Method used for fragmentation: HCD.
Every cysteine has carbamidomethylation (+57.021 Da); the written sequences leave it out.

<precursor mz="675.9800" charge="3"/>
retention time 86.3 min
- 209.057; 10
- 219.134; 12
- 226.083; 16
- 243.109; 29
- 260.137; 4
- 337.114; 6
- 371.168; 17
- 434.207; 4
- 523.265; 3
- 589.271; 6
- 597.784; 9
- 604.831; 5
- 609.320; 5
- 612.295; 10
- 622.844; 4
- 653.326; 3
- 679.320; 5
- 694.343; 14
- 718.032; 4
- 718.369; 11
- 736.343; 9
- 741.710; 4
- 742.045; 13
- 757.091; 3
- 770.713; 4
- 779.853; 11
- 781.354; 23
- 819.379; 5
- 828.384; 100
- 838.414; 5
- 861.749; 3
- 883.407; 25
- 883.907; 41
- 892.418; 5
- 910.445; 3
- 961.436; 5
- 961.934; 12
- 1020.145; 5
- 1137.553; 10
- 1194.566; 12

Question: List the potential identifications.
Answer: NQQPSNYGPMKSGNFGGSR (0.99)

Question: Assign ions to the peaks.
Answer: 226.08 is b2-NH3+ | 243.11 is b2+ | 371.17 is b3+ | 523.27 is y5+ | 589.27 is y12-NH3++ | 597.78 is y12++ | 679.32 is y13++ | 736.34 is y14++ | 779.85 is y15++ | 781.35 is y8+ | 819.38 is y16-H2O++ | 828.38 is y16++ | 883.41 is y17-H2O++ | 883.91 is y17-NH3++ | 892.42 is y17++ | 1137.55 is y11+ | 1194.57 is y12+

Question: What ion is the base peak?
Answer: The signal at m/z 828.384 corresponds to y16++, namely the last 16 residues (PSNYGPMKSGNFGGSR), charge 2+.